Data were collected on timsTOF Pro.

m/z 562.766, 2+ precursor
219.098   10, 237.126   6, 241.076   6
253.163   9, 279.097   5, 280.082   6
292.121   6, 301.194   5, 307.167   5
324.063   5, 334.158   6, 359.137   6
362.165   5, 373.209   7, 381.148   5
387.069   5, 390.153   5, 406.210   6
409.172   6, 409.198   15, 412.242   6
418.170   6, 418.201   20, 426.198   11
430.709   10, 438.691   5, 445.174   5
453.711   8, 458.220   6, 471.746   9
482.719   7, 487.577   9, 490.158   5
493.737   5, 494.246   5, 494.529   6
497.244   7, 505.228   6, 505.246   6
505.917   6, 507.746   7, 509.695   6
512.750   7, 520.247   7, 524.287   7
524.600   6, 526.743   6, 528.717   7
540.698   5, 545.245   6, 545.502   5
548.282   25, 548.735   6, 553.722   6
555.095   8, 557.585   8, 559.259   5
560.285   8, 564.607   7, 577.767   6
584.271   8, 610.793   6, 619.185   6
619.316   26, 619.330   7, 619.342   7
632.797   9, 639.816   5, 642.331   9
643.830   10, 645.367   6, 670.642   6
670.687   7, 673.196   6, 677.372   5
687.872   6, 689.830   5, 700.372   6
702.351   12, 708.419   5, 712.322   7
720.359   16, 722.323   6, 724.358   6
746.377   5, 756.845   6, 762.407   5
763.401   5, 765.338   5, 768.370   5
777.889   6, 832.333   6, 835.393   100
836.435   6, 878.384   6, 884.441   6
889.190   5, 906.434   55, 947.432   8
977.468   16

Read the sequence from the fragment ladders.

A neutral mass of 1123.517 Da follows from the precursor at m/z 562.766 with charge 2+.

For the b series, read from the N-terminus and start from a proton (1.007):
b ion 548.282: +547.275 = a gap, left open
b ion 619.316: +71.034 = A
b ion 720.359: +101.043 = T
b ion 835.393: +115.034 = D
b ion 906.434: +71.041 = A
b ion 977.468: +71.034 = A
Going from the last b ion to the whole peptide (MH+ minus water): 129.05 = E

Combined: [gap 547.275]ATDAAE. These steps give only the mass of each gap.

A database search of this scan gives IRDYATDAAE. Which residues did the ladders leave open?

The gap of 547.275 is IRDY, calculated 547.275.
Total: 1123.515 Da calculated, 1123.517 Da from the precursor.

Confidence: 0.99
Fragment matches:
mz,ion
835.39,b7+
906.43,b8+
619.32,b5+
548.28,b4+
418.20,b7++
977.47,b9+
720.36,b6+
409.20,b7-H2O++
702.35,b6-H2O+
219.10,y2+
253.16,b2-NH3+